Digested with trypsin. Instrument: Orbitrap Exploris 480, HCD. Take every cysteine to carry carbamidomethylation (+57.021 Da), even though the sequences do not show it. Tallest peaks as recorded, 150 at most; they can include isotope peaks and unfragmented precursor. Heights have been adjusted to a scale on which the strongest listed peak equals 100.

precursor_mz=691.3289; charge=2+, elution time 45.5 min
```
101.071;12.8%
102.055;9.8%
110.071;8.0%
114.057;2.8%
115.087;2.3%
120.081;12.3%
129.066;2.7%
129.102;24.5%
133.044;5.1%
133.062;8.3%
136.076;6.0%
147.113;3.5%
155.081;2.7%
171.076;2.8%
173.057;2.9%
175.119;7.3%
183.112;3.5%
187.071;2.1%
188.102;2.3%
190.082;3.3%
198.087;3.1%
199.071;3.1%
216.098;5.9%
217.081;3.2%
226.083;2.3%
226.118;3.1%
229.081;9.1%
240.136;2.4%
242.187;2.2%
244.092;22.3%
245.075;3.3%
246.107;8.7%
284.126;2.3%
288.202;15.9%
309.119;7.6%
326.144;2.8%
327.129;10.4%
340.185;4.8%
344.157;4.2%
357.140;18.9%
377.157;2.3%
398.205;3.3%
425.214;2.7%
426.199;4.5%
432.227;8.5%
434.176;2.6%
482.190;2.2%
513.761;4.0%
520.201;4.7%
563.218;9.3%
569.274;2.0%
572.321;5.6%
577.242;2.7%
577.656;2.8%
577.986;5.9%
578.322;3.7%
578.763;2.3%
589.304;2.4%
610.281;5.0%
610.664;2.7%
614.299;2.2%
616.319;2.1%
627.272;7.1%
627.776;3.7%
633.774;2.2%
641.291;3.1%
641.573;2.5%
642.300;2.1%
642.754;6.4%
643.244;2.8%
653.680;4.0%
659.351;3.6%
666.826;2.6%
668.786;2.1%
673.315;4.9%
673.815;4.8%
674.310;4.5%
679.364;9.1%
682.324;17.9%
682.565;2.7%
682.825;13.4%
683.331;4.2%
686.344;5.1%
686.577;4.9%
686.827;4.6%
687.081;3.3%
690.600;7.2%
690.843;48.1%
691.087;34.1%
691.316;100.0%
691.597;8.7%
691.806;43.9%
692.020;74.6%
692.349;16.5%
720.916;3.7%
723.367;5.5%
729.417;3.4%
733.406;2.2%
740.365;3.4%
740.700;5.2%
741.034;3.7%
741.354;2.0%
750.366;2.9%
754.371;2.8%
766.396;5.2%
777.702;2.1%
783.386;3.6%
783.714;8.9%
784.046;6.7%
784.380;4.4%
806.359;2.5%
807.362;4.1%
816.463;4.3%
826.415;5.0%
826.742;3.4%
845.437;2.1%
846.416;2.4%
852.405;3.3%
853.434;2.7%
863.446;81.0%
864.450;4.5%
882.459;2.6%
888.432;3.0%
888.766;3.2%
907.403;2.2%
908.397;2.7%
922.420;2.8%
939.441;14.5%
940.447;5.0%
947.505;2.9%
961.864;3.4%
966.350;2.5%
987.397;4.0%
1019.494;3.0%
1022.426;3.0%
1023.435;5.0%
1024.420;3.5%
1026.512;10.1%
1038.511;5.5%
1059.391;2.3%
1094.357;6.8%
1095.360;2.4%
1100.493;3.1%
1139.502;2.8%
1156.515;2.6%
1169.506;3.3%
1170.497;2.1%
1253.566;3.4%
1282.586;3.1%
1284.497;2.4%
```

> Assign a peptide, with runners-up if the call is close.
QSQVSELKYEGN, 99%

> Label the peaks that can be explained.
682.32 is precursor-H2O++, 939.44 is y8, 682.83 is precursor-H2O++ isotope, 101.07 is a1, 327.13 is b3-NH3, 102.06 is imm(E), 133.06 is y1, 136.08 is imm(Y), 216.10 is b2, 1038.51 is y9, 723.37 is y6, 940.45 is y8 isotope, 610.28 is y5, 426.20 is b4-NH3, 683.33 is precursor-H2O++ 2nd isotope, 344.16 is b3, 190.08 is y2, 852.41 is y7, 198.09 is b2-H2O, 641.29 is b6-H2O, 199.07 is b2-NH3, 173.06 is y2-NH3, 922.42 is y8-NH3, 326.14 is b3-H2O, 754.37 is b7-H2O, 425.21 is b4-H2O, 882.46 is b8-H2O, 188.10 is a2, 482.19 is y4

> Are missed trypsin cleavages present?
Missed cleavage count: 1; located after K8.

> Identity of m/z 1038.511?
m/z 1038.511 is due to y9, that is, the last 9 residues (VSELKYEGN), charge 1+.

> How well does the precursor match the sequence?
Using the theoretical m/z of 691.3333, one obtains an error of -6.4 ppm.